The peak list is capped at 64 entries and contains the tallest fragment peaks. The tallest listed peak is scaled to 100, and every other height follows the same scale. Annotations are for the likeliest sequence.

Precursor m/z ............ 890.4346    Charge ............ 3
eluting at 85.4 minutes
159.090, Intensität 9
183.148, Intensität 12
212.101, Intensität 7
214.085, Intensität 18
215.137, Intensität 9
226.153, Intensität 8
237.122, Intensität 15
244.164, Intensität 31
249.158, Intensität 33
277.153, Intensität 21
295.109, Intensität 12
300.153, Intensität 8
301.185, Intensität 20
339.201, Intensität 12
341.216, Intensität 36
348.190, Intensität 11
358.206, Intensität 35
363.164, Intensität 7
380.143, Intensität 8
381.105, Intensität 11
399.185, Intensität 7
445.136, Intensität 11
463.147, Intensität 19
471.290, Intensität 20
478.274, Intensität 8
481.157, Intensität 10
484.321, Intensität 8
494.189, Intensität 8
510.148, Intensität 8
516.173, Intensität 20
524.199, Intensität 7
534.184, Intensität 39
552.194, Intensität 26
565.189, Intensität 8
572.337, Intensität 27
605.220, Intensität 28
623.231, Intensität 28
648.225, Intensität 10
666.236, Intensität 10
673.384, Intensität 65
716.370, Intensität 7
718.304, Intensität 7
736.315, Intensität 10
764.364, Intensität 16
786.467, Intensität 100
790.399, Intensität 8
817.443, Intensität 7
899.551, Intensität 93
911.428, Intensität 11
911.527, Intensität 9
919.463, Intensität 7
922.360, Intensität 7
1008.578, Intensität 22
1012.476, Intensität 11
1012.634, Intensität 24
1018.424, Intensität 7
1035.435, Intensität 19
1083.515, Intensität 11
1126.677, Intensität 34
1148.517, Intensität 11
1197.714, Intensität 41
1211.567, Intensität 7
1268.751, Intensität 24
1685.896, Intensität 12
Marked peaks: y2 +PK (244.164), y3 +G (301.185), y4 +G (358.206), y5 +I (471.290), y6 +T (572.337), y7 +T (673.384), y8 +L (786.467), y9 +L (899.551), y10 +L (1012.634), y11 +N (1126.677), y12 +A (1197.714), y13 +A (1268.751), y17 (1685.896), b4 (481.157), b5 +A (552.194), b6 +A (623.231), b7 +I (736.315), y2-H2O (226.153), b4-H2O (463.147), b5-H2O (534.184), b6-H2O (605.220), b7-H2O (718.304), a2 (215.137), a5 (524.199), int GGP (212.101), int NLL (341.216), int C[Trioxidation]SAA (381.105)
Putative peptide: ELC[Trioxidation]SAAITM[Oxidation]SDNTAANLLLTTIGGPK
Confidence in the match: 0.85
Precursor mass error: -4.3 ppm
Share of listed intensity explained: 65%
Bond coverage: 17 of 25
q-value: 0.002
Measured neutral mass: 2668.282 Da

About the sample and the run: Digested with trypsin. The spectra come from Orbitrap Fusion Lumos, and fragmentation was by HCD.